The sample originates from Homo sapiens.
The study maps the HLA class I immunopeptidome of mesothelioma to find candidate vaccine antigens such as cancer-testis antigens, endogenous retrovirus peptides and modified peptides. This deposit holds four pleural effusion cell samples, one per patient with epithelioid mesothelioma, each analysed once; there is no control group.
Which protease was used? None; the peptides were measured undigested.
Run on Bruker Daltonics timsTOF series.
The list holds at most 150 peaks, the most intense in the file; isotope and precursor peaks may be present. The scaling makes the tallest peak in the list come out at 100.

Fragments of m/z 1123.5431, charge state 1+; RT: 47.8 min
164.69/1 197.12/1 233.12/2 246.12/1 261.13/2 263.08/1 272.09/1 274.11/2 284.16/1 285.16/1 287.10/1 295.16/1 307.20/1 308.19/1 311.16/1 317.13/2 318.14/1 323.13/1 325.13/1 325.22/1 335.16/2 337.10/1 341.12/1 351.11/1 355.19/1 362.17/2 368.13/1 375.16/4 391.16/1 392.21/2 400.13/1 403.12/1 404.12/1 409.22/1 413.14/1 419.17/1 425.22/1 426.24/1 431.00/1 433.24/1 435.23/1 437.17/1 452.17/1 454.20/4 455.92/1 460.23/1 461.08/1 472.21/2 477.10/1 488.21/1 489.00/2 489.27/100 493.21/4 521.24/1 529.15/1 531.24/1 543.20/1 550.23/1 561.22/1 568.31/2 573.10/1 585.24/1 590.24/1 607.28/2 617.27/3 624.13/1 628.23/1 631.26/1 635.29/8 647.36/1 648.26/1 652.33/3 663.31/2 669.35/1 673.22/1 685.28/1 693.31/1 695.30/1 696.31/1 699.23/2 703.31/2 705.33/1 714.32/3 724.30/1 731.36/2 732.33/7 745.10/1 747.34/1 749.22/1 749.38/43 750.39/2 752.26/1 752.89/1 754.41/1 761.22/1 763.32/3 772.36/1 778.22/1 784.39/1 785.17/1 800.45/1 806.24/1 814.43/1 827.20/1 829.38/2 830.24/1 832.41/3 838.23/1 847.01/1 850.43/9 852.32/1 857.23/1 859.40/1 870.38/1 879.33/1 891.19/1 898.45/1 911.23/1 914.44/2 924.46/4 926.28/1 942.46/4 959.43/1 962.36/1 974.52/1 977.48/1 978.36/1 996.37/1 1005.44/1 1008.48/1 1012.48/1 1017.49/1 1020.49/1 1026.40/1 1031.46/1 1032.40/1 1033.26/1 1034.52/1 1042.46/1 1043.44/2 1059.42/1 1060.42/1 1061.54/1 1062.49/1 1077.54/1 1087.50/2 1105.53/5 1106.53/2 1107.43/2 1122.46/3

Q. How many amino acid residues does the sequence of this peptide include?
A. Peptide length = 9 residues.

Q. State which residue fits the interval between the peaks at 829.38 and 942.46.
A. Subtraction gives 113.08, which matches the residue mass of leucine or isoleucine (L/I) (113.08).

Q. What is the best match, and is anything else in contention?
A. {"SWTPYPPLY": "very high"}

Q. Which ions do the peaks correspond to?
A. y2 = 295.16 | y3 = 392.21 | y4 = 489.27 | y5 = 652.33 | y6 = 749.38 | y7 = 850.43 | b2 = 274.11 | b3 = 375.16 | b4 = 472.21 | b5 = 635.29 | b6 = 732.33 | b7 = 829.38 | b8 = 942.46 | y7-H2O = 832.41 | b4-H2O = 454.20 | b5-H2O = 617.27 | b6-H2O = 714.32 | b8-H2O = 924.46 | a2 = 246.12 | a5 = 607.28 | prec-H2O = 1105.53 | int. PPL = 308.19 | int. TPY = 362.17 | int. PYPPL = 568.31 | y6 M+1 = 750.39 | prec-H2O M+1 = 1106.53

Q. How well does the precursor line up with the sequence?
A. A theoretical m/z of 1123.5459 puts the error at -2.5 ppm.